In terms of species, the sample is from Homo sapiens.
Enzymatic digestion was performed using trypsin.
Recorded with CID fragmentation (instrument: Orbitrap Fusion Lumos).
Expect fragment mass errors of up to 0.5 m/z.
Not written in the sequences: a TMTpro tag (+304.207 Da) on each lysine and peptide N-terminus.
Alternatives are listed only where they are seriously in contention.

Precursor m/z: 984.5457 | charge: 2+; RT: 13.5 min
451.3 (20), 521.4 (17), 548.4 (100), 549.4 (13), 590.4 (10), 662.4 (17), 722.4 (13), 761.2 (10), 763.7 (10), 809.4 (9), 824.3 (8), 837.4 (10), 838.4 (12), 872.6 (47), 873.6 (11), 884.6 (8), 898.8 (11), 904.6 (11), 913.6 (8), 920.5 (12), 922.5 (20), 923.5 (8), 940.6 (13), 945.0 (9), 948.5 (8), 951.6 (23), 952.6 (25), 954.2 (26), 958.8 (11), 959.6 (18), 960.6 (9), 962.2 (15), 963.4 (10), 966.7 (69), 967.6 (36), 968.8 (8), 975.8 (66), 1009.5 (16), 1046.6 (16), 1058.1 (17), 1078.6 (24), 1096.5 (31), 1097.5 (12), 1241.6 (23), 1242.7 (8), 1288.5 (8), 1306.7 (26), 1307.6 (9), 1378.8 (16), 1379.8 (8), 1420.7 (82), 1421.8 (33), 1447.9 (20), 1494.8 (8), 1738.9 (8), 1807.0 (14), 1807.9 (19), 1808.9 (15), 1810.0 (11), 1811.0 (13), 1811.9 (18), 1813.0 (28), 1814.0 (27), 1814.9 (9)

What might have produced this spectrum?
TDNSSLSSPLNPK
Posterior probability: 99%

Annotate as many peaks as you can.
- y1, 451.3
- b2, 521.4
- y2, 548.4
- y2 13C, 549.4
- y3, 662.4
- b4, 722.4
- b5, 809.4
- y5, 872.6
- y5 13C, 873.6
- b6-H2O, 904.6
- b6, 922.5
- b6 13C, 923.5
- y6, 959.6
- y6 13C, 960.6
- parent-H2O++, 975.8
- b7, 1009.5
- y7, 1046.6
- b8-H2O, 1078.6
- b8, 1096.5
- b8 13C, 1097.5
- b10, 1306.7
- b10 13C, 1307.6
- b11, 1420.7
- b11 13C, 1421.8
- y11, 1447.9

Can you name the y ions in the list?
y1, y2, y3, y5, y6, y7 and y11.

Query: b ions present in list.
b2, b4, b5, b6, b7, b8, b10 and b11.

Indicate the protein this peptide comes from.
Tyrosine-protein kinase BAZ1B (BAZ1B, Q9UIG0), residues 323 to 335.